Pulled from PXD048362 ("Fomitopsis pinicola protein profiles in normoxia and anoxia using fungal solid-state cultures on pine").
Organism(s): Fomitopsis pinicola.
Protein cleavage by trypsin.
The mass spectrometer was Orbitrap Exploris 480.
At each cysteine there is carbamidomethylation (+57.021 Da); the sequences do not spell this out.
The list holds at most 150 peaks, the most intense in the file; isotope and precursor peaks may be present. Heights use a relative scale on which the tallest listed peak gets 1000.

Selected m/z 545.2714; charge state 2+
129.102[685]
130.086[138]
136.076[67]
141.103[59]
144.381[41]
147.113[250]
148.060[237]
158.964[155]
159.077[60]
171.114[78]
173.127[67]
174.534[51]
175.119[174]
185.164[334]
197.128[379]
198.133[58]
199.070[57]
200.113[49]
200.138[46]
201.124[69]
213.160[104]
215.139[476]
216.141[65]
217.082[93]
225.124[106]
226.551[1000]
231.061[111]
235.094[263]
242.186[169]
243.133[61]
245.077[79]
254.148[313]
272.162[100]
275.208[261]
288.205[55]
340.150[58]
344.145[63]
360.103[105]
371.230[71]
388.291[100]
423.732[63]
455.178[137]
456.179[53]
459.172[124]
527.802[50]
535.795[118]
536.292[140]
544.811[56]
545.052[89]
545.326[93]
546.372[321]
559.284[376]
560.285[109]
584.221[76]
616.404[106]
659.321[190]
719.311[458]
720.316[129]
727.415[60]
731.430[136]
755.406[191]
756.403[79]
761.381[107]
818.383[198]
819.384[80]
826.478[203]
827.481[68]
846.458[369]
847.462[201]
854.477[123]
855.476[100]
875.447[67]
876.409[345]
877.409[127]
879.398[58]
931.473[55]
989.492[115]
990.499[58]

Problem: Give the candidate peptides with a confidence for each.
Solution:
1) ASLVCPTADR [very strong]

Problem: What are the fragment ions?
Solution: 159.077 b2; 175.119 y1; 254.148 b3-H2O; 272.162 b3; 371.230 b4; 559.284 y5; 560.285 y5 isotope; 719.311 y6; 720.316 y6 isotope; 818.383 y7; 819.384 y7 isotope; 931.473 y8
Likely co-fragmented peptide: VLDERAAVSE, 2+, precursor 544.78. Ions: 148.060 y1; 213.160 b2; 235.094 y2; 755.406 b7; 761.381 y7; 854.477 b8; 876.409 y8; 989.492 y9